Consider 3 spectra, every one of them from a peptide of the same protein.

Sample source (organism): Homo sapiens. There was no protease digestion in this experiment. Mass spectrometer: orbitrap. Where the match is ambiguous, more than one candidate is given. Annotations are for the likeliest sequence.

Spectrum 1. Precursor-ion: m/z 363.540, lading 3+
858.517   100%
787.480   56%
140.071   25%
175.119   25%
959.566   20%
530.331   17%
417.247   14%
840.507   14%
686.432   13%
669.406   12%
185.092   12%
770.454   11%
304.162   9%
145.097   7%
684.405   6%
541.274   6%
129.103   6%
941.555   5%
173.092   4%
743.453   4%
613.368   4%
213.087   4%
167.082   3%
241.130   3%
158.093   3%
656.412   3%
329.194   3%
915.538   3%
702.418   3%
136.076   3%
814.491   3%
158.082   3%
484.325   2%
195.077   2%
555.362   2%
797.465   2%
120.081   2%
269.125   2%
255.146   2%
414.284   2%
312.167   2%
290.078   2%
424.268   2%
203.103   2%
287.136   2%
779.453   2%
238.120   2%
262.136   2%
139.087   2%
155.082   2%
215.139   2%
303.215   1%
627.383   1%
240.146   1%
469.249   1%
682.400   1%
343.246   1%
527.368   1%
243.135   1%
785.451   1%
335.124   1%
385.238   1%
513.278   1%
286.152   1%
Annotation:
- 145.097: internal TA-28
- 155.082: internal TA-18
- 158.093: y1-17
- 173.092: internal TA
- 175.119: y1
- 203.103: a2
- 213.087: b2-18
- 215.139: internal LE-28
- 243.135: internal LE
- 286.152: y2-18
- 287.136: y2-17
- 304.162: y2
- 329.194: internal ATR
- 385.238: y6-18^2+
- 417.247: y3
- 484.325: internal TRIL
- 530.331: y4
- 541.274: b5-18
- 669.406: y5-17
- 686.432: y5
- 770.454: y6-17
- 785.451: b7
- 787.480: y6
- 840.507: y7-18
- 858.517: y7
- 941.555: y8-18
- 959.566: y8
Candidate peptides:
1. ETATRILER (confidence 99%)

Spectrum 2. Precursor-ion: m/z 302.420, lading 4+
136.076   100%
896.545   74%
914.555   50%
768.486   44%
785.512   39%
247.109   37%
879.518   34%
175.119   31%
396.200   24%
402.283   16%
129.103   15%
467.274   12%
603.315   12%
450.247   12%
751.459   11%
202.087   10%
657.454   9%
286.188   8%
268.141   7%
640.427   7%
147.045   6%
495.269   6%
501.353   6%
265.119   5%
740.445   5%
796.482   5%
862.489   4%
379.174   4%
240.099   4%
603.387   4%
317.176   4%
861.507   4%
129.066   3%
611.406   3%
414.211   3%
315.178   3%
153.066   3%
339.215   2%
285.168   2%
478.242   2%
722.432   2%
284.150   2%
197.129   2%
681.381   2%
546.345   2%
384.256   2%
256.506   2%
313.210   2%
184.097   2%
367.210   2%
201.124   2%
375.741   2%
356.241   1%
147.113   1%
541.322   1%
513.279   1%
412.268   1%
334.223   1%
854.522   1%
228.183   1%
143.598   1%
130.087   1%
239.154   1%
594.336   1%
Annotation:
- 136.076: immonium Y
- 143.598: y2-17^2+
- 175.119: y1
- 265.119: a2
- 285.168: internal QR
- 286.188: y2-17
- 396.200: internal EQR-18
- 402.283: y3
- 414.211: internal EQR
- 501.353: y4
- 513.279: internal EQRV
- 640.427: y5-17
- 657.454: y5
- 768.486: y6-17
- 785.512: y6
- 896.545: y7-18
- 914.555: y7
Candidate peptides:
1. EYEQRVVKR (confidence 99%)

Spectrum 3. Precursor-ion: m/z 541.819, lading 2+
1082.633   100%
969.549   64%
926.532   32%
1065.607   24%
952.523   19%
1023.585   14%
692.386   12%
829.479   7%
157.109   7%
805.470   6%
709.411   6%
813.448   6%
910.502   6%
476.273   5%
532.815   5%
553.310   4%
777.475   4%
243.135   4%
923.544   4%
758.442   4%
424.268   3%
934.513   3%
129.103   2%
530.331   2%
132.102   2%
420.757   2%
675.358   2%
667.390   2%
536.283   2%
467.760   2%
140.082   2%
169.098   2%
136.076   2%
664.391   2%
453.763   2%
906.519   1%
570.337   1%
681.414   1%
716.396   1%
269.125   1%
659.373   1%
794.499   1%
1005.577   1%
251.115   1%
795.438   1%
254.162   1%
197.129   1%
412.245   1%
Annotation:
- 132.102: y1
- 243.135: y2-18
- 254.162: b2
- 424.268: b4
- 467.760: b8-17^2+
- 476.273: b8^2+
- 530.331: y4
- 532.815: p-18^2+
- 536.283: b5-17
- 553.310: b5
- 659.373: y5
- 681.414: a6
- 692.386: b6-17
- 709.411: b6
- 758.442: y6
- 805.470: b7-17
- 829.479: y7
- 926.532: y8
- 934.513: b8-17
- 1082.633: p
Candidate peptides:
1. RPAVERLEL (confidence 99%)

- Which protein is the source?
  Microtubule-actin cross-linking factor 1, isoforms 1/2/3/4/5 (MACF1, Q9UPN3).